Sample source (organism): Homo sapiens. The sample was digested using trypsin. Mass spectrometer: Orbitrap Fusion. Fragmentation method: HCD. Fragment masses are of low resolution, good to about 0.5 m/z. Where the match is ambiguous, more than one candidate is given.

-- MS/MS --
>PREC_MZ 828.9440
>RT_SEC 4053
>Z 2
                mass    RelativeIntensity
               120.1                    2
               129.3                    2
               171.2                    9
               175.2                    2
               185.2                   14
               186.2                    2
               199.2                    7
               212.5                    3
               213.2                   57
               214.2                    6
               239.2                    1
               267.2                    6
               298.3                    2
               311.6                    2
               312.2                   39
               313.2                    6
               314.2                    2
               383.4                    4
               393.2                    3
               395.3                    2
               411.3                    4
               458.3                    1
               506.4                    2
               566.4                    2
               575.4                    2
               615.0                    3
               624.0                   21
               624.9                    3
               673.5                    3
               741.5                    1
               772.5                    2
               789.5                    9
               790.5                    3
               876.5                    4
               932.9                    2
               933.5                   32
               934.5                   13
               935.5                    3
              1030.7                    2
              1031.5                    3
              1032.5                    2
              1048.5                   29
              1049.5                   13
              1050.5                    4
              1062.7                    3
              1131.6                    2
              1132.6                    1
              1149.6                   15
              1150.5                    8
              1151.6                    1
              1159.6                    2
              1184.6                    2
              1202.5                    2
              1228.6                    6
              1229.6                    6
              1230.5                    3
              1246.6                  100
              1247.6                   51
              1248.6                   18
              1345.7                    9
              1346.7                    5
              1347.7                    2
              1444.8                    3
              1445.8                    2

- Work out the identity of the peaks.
  175.2 -> y1, 393.2 -> y3, 506.4 -> y4, 789.5 -> y6, 876.5 -> y7, 933.5 -> y8, 1048.5 -> y9, 1149.6 -> y10, 575.4 -> y10²⁺, 1246.6 -> y11, 624.0 -> y11²⁺, 1345.7 -> y12, 673.5 -> y12²⁺, 1444.8 -> y13, 213.2 -> b2, 312.2 -> b3, 411.3 -> b4, 1031.5 -> y9-NH3, 1131.6 -> y10-H2O, 1228.6 -> y11-H2O, 185.2 -> a2, 383.4 -> a4, 790.5 -> y6 M+1, 934.5 -> y8 M+1, 1032.5 -> y9-NH3 M+1, 1049.5 -> y9 M+1, 1150.5 -> y10 M+1, 1247.6 -> y11 M+1, 1346.7 -> y12 M+1, 1445.8 -> y13 M+1

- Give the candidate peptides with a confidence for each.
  {"VLVVPTDGSPWLSMR": "near certain, 99%"}

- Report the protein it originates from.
  UDP-glucuronosyltransferase 1A4 (UGT1A4, P22310), residues 31 to 45.

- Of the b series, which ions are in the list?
  b2, b3 and b4.